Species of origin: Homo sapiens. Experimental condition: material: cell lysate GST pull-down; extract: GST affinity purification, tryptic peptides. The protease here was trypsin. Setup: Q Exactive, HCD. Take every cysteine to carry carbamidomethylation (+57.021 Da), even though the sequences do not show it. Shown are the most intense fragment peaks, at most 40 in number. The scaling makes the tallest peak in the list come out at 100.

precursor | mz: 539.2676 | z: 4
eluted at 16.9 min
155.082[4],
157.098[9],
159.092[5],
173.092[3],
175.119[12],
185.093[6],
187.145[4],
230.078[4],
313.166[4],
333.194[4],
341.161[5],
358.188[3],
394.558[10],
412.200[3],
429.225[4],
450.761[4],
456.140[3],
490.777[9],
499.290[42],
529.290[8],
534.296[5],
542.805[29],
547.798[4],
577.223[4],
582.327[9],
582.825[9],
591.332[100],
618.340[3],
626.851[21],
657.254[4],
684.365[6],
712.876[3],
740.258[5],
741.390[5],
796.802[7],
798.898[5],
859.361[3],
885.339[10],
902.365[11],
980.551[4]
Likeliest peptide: (+43.01)-KWAEDGGDAPSPSKRPWAR (confidence 85%)
Protein: Prolyl hydroxylase EGLN2 (EGLN2, Q96KS0)
Organism: Homo sapiens
Observed mass: 2153.041 Da
Interpreted peaks: 157.098 int PS-28 | 159.092 immonium W | 175.119 y1 | 185.093 int PS | 230.078 int DGG | 333.194 y8^3 | 341.161 b2-17 | 358.188 b2 | 394.558 y10^3 | 412.200 b3-17 | 429.225 b3 | 450.761 y7^2 | 490.777 y8-17^2 | 499.290 y8^2 | 529.290 y4 | 534.296 y9-17^2 | 542.805 y9^2 | 582.327 y10-18^2 | 582.825 y10-17^2 | 591.332 y10^2 | 618.340 y11-17^2 | 626.851 y11^2 | 684.365 y12^2 | 712.876 y13^2 | 741.390 y14^2 | 798.898 y15^2 | 885.339 b8-17 | 902.365 b8 | 980.551 y8-17